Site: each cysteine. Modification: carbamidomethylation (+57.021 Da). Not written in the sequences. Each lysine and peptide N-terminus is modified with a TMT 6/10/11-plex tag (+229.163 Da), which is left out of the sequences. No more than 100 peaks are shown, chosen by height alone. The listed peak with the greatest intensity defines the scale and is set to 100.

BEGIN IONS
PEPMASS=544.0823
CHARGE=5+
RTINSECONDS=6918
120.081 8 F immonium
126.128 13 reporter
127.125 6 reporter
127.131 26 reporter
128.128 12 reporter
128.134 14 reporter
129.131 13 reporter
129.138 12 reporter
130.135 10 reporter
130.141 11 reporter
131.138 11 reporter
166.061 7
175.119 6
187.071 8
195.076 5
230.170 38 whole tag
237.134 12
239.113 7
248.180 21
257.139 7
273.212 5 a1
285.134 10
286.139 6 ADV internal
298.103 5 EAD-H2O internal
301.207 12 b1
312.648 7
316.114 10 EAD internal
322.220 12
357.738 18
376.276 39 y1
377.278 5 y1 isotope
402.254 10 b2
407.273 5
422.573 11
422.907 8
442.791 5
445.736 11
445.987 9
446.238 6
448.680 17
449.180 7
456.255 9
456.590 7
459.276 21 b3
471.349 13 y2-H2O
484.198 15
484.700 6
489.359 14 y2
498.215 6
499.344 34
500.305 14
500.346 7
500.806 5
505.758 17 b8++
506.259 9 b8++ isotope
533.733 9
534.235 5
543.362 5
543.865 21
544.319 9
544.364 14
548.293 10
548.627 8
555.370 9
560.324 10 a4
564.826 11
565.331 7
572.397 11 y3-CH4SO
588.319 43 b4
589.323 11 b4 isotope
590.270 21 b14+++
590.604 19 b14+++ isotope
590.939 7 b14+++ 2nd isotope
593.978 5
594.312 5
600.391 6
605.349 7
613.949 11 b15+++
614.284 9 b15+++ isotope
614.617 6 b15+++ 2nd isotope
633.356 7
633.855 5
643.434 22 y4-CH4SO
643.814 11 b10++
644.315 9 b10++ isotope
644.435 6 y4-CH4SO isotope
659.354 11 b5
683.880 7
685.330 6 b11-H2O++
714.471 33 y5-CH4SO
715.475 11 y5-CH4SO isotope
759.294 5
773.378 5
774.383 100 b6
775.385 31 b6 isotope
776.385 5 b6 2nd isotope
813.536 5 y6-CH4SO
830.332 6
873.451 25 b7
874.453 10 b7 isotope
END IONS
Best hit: ATGEADVHFETHEDAVAAM[+15.9949]LK
Reliability: 0.90
Lower-ranked matches: none close
Modified residues: oxidation on M19 | Elemental formula: C112[13C]8H188N28[15N]2O39S | Monoisotopic mass: 2715.3580 Da | Precursor mass error: +6.3 ppm | Share of listed intensity explained: 62% | Bond coverage: 13 of 20 | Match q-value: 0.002

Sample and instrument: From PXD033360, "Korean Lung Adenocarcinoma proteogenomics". Material from Homo sapiens was analysed. Sample details: material: lung tissue; clinical group: never-smoker lung adenocarcinoma without EGFR or ALK alteration; extract: tryptic peptides, high-pH reversed-phase fraction, global proteome; fraction: 22. Digest: trypsin. Setup: Q Exactive, HCD.